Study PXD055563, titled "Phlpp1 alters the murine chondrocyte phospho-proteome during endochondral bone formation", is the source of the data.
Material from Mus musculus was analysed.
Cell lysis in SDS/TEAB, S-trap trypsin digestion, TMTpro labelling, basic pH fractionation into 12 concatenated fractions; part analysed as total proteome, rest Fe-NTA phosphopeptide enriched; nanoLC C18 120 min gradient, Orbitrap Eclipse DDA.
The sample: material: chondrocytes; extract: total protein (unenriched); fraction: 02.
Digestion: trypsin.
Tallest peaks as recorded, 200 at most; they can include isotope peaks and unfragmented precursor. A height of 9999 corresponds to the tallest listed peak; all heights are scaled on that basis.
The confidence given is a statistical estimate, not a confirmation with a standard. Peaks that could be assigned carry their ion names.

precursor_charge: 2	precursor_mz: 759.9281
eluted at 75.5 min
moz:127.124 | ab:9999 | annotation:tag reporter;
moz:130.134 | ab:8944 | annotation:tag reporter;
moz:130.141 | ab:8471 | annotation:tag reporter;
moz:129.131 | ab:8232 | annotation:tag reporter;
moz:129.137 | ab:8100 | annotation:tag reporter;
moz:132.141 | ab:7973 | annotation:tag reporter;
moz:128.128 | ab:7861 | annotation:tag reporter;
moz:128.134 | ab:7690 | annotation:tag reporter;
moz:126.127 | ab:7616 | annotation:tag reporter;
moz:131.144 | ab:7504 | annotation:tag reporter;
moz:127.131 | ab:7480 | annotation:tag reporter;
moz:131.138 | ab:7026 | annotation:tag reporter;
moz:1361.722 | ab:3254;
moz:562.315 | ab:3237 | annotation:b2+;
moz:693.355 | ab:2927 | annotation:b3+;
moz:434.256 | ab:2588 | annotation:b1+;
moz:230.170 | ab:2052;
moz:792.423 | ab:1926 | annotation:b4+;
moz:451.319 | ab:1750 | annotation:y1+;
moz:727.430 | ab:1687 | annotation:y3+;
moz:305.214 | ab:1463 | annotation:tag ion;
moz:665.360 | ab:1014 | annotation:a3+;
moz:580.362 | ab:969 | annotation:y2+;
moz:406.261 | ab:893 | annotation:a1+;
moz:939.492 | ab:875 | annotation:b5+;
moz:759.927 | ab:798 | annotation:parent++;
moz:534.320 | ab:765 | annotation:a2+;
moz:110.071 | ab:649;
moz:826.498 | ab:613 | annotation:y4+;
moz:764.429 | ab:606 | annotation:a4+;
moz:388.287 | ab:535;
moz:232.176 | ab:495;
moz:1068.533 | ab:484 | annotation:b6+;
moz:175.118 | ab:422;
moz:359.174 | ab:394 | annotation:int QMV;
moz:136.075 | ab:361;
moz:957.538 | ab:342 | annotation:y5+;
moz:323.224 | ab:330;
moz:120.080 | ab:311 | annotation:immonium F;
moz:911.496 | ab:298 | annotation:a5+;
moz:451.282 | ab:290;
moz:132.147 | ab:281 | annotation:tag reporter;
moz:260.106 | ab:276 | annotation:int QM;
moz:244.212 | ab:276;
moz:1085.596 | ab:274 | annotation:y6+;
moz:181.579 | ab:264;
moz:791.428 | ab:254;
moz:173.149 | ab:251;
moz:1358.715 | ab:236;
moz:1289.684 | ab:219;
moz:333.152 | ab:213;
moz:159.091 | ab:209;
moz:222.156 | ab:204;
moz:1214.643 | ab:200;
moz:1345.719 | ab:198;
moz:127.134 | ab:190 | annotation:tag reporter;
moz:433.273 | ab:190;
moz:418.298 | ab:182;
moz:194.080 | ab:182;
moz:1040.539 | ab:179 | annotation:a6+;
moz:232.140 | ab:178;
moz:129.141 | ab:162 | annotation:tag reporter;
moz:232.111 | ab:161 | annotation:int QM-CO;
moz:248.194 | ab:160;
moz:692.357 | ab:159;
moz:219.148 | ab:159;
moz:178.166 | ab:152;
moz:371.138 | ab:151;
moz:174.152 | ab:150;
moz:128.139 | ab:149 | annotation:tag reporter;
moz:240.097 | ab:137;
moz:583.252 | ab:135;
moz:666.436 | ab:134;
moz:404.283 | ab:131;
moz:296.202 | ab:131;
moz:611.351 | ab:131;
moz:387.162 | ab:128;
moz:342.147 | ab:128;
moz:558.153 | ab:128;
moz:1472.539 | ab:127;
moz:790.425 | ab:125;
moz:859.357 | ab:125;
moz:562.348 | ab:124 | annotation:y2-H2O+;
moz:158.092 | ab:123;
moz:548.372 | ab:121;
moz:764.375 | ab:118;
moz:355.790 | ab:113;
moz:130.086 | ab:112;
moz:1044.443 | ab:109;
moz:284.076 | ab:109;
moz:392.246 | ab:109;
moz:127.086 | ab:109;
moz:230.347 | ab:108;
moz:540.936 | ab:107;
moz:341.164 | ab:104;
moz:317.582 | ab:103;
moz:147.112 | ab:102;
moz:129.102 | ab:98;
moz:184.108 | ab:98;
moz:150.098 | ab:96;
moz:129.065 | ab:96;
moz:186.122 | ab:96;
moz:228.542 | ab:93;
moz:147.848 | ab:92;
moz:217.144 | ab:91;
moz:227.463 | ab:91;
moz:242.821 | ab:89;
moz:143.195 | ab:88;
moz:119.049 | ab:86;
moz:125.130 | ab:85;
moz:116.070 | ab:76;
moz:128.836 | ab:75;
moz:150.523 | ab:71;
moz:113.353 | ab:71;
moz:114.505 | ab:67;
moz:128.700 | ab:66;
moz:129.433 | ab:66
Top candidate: [+304.2071]-EQMVFEK[+304.2071] (prob. 0.99)
Modified residues: a TMTpro tag on the N-terminus and a TMTpro tag on K7
Molecular formula: C56[13C]14H113N11[15N]4O19S
Calculated monoisotopic mass: 1517.8409 Da
Mass error: +0.5 ppm
Matched intensity: 88%
Cleavages seen: 6 of 6
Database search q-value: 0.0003
Protein: Coatomer subunit zeta-2 (Copz2, Q9JHH9)
Protein positions: 68-74